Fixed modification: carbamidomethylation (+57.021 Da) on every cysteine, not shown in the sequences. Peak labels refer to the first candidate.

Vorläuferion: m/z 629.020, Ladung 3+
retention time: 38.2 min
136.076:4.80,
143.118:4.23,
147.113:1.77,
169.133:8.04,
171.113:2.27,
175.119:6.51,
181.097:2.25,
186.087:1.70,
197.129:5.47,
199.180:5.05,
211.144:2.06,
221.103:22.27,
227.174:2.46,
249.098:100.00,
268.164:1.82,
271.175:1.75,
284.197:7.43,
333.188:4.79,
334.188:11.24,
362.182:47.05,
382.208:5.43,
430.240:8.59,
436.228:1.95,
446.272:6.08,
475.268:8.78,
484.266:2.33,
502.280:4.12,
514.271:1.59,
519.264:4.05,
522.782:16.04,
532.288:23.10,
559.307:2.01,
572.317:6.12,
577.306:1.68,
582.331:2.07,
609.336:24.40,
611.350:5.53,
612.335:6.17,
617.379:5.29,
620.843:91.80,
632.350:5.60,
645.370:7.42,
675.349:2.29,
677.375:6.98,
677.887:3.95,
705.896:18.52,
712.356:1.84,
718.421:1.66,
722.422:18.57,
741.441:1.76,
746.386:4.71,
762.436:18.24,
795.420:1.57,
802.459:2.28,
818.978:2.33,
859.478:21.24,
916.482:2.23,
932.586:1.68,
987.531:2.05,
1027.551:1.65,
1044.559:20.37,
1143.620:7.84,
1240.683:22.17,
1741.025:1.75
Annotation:
* 175.119 = y(1)
* 333.188 = y(3)
* 446.272 = y(4)
* 609.336 = y(5)
* 722.422 = y(6)
* 859.478 = y(7)
* 430.240 = y(7)²⁺
* 987.531 = y(8)
* 1044.559 = y(9)
* 522.782 = y(9)²⁺
* 1143.620 = y(10)
* 572.317 = y(10)²⁺
* 1240.683 = y(11)
* 620.843 = y(11)²⁺
* 705.896 = y(13)²⁺
* 762.436 = y(14)²⁺
* 818.978 = y(15)²⁺
* 249.098 = b(2)
* 362.182 = b(3)
* 475.268 = b(4)
* 532.288 = b(5)
* 645.370 = b(6)
* 612.335 = y(11)-NH3²⁺
* 514.271 = b(5)-H2O
* 221.103 = a(2)
* 334.188 = a(3)
* 617.379 = a(6)
* 143.118 = internal LG-CO
* 169.133 = internal PV-CO
* 171.113 = internal LG
* 186.087 = internal GQ
* 197.129 = internal PV
* 199.180 = internal IL-CO
* 211.144 = internal LP
* 227.174 = internal IL
* 268.164 = internal GLP
* 284.197 = internal ILG
* 382.208 = internal PVGQ
* 436.228 = internal GQHI
* 519.264 = internal PVGQH
* 632.350 = internal PVGQHI
* 136.076 = Imm-Y
Top candidate: (-17.03)-QHILGLPVGQHIYLSAR - confident, 99%
Elemental formula: C87H137N25O22
Calculated monoisotopic mass: 1884.0370 Da
Backbone bonds with an ion: 14 of 16
Source protein: NADH-cytochrome b5 reductase 3 (CYB5R3, P00387)
Protein positions: 68-84
Species: Homo sapiens
Order not shown by the fragments: Q1-H2, S15-A16

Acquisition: The sample is from Homo sapiens. Spectra were acquired by HCD fragmentation.